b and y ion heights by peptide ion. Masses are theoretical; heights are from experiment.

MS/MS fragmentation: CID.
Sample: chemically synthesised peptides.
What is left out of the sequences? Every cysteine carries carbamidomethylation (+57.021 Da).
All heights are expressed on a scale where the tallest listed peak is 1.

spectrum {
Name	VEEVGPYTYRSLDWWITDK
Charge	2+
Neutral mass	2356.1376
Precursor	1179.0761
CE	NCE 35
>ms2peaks
> 358.161   0.01 = b3
> 363.187   0.09 = y3
> 457.229   0.04 = b4
> 476.271   0.11 = y4
> 514.251   0.02 = b5
> 582.290   0.03 = y9(2+)
> 597.793   0.03 = b10(2+)
> 611.304   0.03 = b6
> 641.309   0.03 = b11(2+)
> 660.341   0.02 = y10(2+)
> 662.351   0.15 = y5
> 741.872   0.02 = y11(2+)
> 774.367   0.02 = b7
> 792.396   0.03 = y12(2+)
> 848.430   0.78 = y6
> 875.415   0.03 = b8
> 922.454   0.12 = y14(2+)
> 941.444   0.09 = b15(2+)
> 950.965   0.14 = y15(2+)
> 963.457   0.06 = y7
> 997.986   0.03 = b16(2+)
> 1000.499   0.26 = y16(2+)
> 1038.478   0.03 = b9
> 1048.510   0.04 = b17(2+)
> 1065.021   0.36 = y17(2+)
> 1076.541   0.04 = y8
> 1106.023   0.06 = b18(2+)
> 1129.542   0.03 = y18(2+)
> 1163.573   0.04 = y9
> 1194.579   0.04 = b10
> 1281.611   0.07 = b11
> 1319.674   0.07 = y10
> 1394.695   0.09 = b12
> 1482.738   0.07 = y11
> 1509.722   1.00 = b13
> 1583.785   0.04 = y12
> 1695.801   0.24 = b14
> 1843.901   0.02 = y14
> 1881.881   0.15 = b15
> 1900.923   0.07 = y15
> 1994.965   0.18 = b16
}

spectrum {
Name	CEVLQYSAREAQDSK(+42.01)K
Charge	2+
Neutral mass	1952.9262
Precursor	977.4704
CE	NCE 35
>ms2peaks
> 290.081   0.09 = b2
> 317.218   0.08 = y2
> 389.149   0.33 = b3
> 404.250   0.59 = y3
> 502.233   0.08 = b4
> 519.277   0.18 = y4
> 554.266   0.03 = b9(2+)
> 581.297   0.01 = y10(2+)
> 630.292   0.10 = b5
> 647.336   0.16 = y5
> 654.306   0.01 = b11(2+)
> 662.828   0.08 = y11(2+)
> 718.373   0.25 = y6
> 726.857   0.15 = y12(2+)
> 775.849   0.05 = b13(2+)
> 783.400   0.22 = y13(2+)
> 793.355   0.06 = b6
> 819.365   0.03 = b14(2+)
> 832.934   0.64 = y14(2+)
> 847.416   0.14 = y7
> 880.387   0.04 = b7
> 897.455   0.09 = y15(2+)
> 904.418   0.09 = b15(2+)
> 951.424   0.04 = b8
> 1003.517   0.13 = y8
> 1074.554   0.16 = y9
> 1107.525   0.13 = b9
> 1161.586   0.45 = y10
> 1236.568   0.20 = b10
> 1307.605   0.45 = b11
> 1324.649   0.36 = y11
> 1435.663   0.43 = b12
> 1452.708   0.16 = y12
> 1550.690   1.00 = b13
> 1565.792   0.15 = y13
> 1637.722   0.17 = b14
> 1664.860   0.01 = y14
> 1807.828   0.06 = b15
}

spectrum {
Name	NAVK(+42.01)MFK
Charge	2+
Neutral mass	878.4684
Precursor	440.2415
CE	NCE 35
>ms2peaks
> 147.113   0.05 = y1
> 186.087   0.24 = b2
> 285.156   0.33 = b3
> 294.181   0.10 = y2
> 347.701   0.05 = y5(2+)
> 383.220   0.47 = y6(2+)
> 425.222   0.09 = y3
> 455.261   0.04 = b4
> 586.302   0.04 = b5
> 595.327   0.69 = y4
> 694.396   1.00 = y5
> 733.370   0.12 = b6
> 765.433   0.04 = y6
}

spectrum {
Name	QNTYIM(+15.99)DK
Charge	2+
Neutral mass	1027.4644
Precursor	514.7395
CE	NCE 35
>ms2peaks
> 262.140   0.30 = y2
> 393.689   0.20 = y6(2+)
> 409.175   1.00 = y3
> 450.710   0.20 = y7(2+)
> 522.259   0.90 = y4
> 685.323   0.50 = y5
> 786.370   0.40 = y6
}

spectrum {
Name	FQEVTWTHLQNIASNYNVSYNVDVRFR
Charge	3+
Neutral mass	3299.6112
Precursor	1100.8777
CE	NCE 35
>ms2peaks
> 322.187   0.02 = y2
> 405.177   0.07 = b3
> 453.251   0.03 = y7(2+)
> 478.288   0.01 = y3
> 504.245   0.03 = b4
> 534.783   0.02 = y8(2+)
> 571.785   0.03 = b9(2+)
> 577.357   0.36 = y4
> 578.299   0.20 = y9(2+)
> 605.293   0.02 = b5
> 627.833   0.03 = y10(2+)
> 684.855   0.03 = y11(2+)
> 692.384   0.05 = y5
> 749.378   0.02 = b12(2+)
> 766.386   0.05 = y12(2+)
> 791.452   0.04 = y6
> 823.408   0.09 = y13(2+)
> 828.412   0.02 = b14(2+)
> 866.924   0.07 = y14(2+)
> 885.434   0.02 = b15(2+)
> 892.420   0.04 = b7
> 902.442   0.22 = y15(2+)
> 905.495   0.05 = y7
> 958.984   0.11 = y16(2+)
> 966.966   0.34 = b16(2+)
> 1016.006   0.28 = y17(2+)
> 1023.987   0.03 = b17(2+)
> 1029.479   0.11 = b8
> 1068.558   0.08 = y8
> 1073.521   0.14 = b18(2+)
> 1080.035   0.38 = y18(2+)
> 1117.037   0.03 = b19(2+)
> 1136.577   0.49 = y19(2+)
> 1142.563   0.12 = b9
> 1155.591   0.05 = y9
> 1198.569   0.03 = b20(2+)
> 1205.107   0.90 = y20(2+)
> 1254.659   0.05 = y10
> 1255.590   1.00 = b21(2+)
> 1270.621   0.09 = b10
> 1305.125   0.04 = b22(2+)
> 1348.670   0.67 = y22(2+)
> 1362.638   0.07 = b23(2+)
> 1368.702   0.02 = y11
> 1384.664   0.05 = b11
> 1399.194   0.91 = y23(2+)
> 1412.172   0.02 = b24(2+)
> 1448.728   0.22 = y24(2+)
> 1490.223   0.01 = b25(2+)
> 1497.749   0.07 = b12
> 1513.249   0.12 = y25(2+)
> 1531.765   0.03 = y12
> 1563.757   0.02 = b26(2+)
> 1568.786   0.05 = b13
> 1577.279   0.01 = y26(2+)
> 1655.818   0.02 = b14
> 1732.840   0.01 = y14
}

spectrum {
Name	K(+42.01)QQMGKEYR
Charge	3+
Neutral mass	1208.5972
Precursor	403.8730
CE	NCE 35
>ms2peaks
> 175.119   0.02 = y1
> 298.164   0.03 = y4(2+)
> 299.171   0.14 = b2
> 326.674   0.13 = y5(2+)
> 338.182   0.25 = y2
> 372.197   0.02 = b6(2+)
> 392.195   1.00 = y6(2+)
> 427.230   0.09 = b3
> 436.718   0.08 = b7(2+)
> 456.224   0.26 = y7(2+)
> 467.225   0.22 = y3
> 520.253   0.10 = y8(2+)
> 558.270   0.04 = b4
> 595.320   0.03 = y4
> 615.292   0.04 = b5
> 652.341   0.06 = y5
}

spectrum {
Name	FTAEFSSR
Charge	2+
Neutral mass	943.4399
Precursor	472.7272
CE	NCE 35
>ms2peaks
> 175.119   0.01 = y1
> 249.123   0.34 = b2
> 262.151   0.04 = y2
> 320.160   0.02 = b3
> 348.669   0.03 = y6(2+)
> 349.183   0.15 = y3
> 399.193   0.03 = y7(2+)
> 449.203   0.14 = b4
> 496.251   0.30 = y4
> 596.271   0.04 = b5
> 625.294   0.21 = y5
> 683.304   0.02 = b6
> 696.331   1.00 = y6
> 797.379   0.07 = y7
}

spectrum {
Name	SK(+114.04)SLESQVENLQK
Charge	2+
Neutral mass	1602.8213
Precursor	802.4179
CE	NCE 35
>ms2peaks
> 275.171   0.05 = y2
> 330.177   0.24 = b2
> 388.255   0.09 = y3
> 417.209   0.12 = b3
> 502.298   0.37 = y4
> 530.293   0.14 = b4
> 631.341   0.48 = y5
> 659.336   0.41 = b5
> 665.336   0.04 = b11(2+)
> 729.365   0.05 = b12(2+)
> 730.409   0.42 = y6
> 746.368   0.18 = b6
> 758.902   0.09 = y12(2+)
> 858.468   0.16 = y7
> 874.427   0.16 = b7
> 945.500   0.96 = y8
> 973.495   0.33 = b8
> 1074.543   0.57 = y9
> 1102.537   0.27 = b9
> 1187.627   0.33 = y10
> 1216.580   0.11 = b10
> 1274.659   1.00 = y11
> 1329.664   0.20 = b11
> 1457.723   0.16 = b12
}

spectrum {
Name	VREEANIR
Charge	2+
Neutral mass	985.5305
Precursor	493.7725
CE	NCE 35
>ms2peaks
> 175.119   0.36 = y1
> 256.177   0.18 = b2
> 257.635   0.02 = b4(2+)
> 288.203   0.07 = y2
> 350.175   0.05 = b6(2+)
> 385.219   0.21 = b3
> 402.246   0.10 = y3
> 406.717   0.03 = b7(2+)
> 444.238   0.14 = y7(2+)
> 473.283   0.76 = y4
> 514.262   0.42 = b4
> 585.299   0.16 = b5
> 602.326   0.45 = y5
> 699.342   0.74 = b6
> 731.368   1.00 = y6
> 812.426   0.62 = b7
}

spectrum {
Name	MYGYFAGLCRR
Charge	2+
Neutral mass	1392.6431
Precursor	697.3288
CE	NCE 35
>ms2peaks
> 295.111   0.52 = b2
> 331.220   0.12 = y2
> 352.133   1.00 = b3
> 366.700   0.17 = y6(2+)
> 440.235   0.21 = y7(2+)
> 491.251   0.06 = y3
> 515.196   0.17 = b4
> 521.766   0.23 = y8(2+)
> 550.277   0.77 = y9(2+)
> 604.335   0.08 = y4
> 610.273   0.04 = b10(2+)
> 631.809   0.48 = y10(2+)
> 661.356   0.31 = y5
> 662.264   0.25 = b5
> 732.393   0.19 = y6
> 733.301   0.10 = b6
> 879.462   0.17 = y7
> 903.407   0.06 = b8
> 1042.525   0.04 = y8
> 1063.438   0.02 = b9
> 1099.547   0.10 = y9
> 1219.539   0.75 = b10
}

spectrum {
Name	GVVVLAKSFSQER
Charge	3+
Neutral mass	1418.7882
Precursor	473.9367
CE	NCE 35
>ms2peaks
> 157.097   0.06 = b2
> 175.119   0.01 = y1
> 256.166   0.13 = b3
> 260.130   0.01 = y4(2+)
> 304.162   0.01 = y2
> 334.229   0.04 = b7(2+)
> 355.234   0.10 = b4
> 377.180   0.02 = y6(2+)
> 377.745   0.02 = b8(2+)
> 432.220   0.03 = y3
> 441.227   0.08 = y7(2+)
> 451.279   0.03 = b9(2+)
> 468.318   0.04 = b5
> 519.252   0.07 = y4
> 533.288   0.32 = y9(2+)
> 539.355   0.03 = b6
> 582.822   0.68 = y10(2+)
> 623.346   0.05 = b12(2+)
> 632.356   1.00 = y11(2+)
> 666.321   0.02 = y5
> 667.450   0.02 = b7
> 753.353   0.06 = y6
> 754.482   0.04 = b8
}

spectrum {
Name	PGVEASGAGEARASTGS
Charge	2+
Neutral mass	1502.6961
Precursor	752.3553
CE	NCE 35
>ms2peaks
> 254.150   0.09 = b3
> 264.119   0.01 = y3
> 351.151   0.02 = y4
> 383.193   0.19 = b4
> 422.188   0.04 = y5
> 453.717   0.03 = y10(2+)
> 454.230   0.17 = b5
> 525.744   0.02 = y12(2+)
> 541.262   0.12 = b6
> 577.283   0.10 = b13(2+)
> 578.289   0.18 = y6
> 598.283   0.08 = b7
> 620.799   0.19 = b14(2+)
> 625.784   0.03 = y14(2+)
> 649.326   0.54 = y7
> 669.320   0.17 = b8
> 671.323   0.17 = b15(2+)
> 675.318   0.01 = y15(2+)
> 699.834   0.37 = b16(2+)
> 703.829   0.03 = y16(2+)
> 726.342   0.07 = b9
> 778.369   0.15 = y8
> 835.390   0.81 = y9
> 855.384   0.21 = b10
> 906.428   0.24 = y10
> 926.421   0.06 = b11
> 963.449   0.68 = y11
> 1050.481   1.00 = y12
> 1082.522   0.14 = b12
> 1121.518   0.13 = y13
> 1153.560   0.09 = b13
> 1240.592   0.09 = b14
> 1250.561   0.05 = y14
> 1406.651   0.01 = y16
}